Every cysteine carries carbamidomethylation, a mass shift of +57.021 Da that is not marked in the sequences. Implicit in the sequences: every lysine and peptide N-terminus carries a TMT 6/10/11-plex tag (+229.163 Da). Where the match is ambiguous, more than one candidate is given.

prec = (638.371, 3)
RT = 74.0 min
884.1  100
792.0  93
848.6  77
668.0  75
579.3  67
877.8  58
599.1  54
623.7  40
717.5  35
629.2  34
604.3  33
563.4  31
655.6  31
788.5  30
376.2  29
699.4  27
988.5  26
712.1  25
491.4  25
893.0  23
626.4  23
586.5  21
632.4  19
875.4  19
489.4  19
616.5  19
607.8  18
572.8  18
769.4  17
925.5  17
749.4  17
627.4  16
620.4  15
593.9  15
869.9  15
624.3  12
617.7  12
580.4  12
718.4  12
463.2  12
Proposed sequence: YADPQALHALLDK [0.99]
Chemical formula: C82[13C]8H143N19[15N]2O24
Calculated monoisotopic mass: 1912.0824 Da
Intensity explained: 46%
Cleavages seen: 8 of 12
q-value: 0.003
Species: Escherichia coli
Specificity: one end was not made by the enzyme
Peak labels:
884.1  100 ?
792.0  93 ?
848.6  77 ?
668.0  75 y10^2
579.3  67 b3
877.8  58 ?
599.1  54 b9^2
623.7  40 ?
717.5  35 y4
629.2  34 ?
604.3  33 y3
563.4  31 b8^2
655.6  31 b10^2
788.5  30 y5
376.2  29 y1
699.4  27 ?
988.5  26 b7
712.1  25 b11^2
491.4  25 y2
893.0  23 ?
626.4  23 ?
586.5  21 ?
632.4  19 parent-H2O^3
875.4  19 b6
489.4  19 ?
616.5  19 ?
607.8  18 ?
572.8  18 ?
769.4  17 b12^2
925.5  17 y6
749.4  17 ?
627.4  16 ?
620.4  15 ?
593.9  15 ?
869.9  15 ?
624.3  12 ?
617.7  12 ?
580.4  12 b3 isotope
718.4  12 y4 isotope
463.2  12 y6^2

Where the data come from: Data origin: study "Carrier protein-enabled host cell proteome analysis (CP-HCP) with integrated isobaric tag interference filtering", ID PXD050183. Organism of origin: Escherichia coli. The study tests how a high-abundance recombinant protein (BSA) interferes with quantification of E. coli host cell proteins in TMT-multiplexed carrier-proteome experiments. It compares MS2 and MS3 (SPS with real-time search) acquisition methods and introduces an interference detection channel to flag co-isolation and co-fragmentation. Sample details: strain: DH5-alpha; material: cell lysate digest; medium: LB broth. Digestion protease: trypsin. The peptide ions were fragmented by CID; the mass spectrometer was Orbitrap Fusion. Fragments were measured at unit resolution, so match them within 0.5 m/z.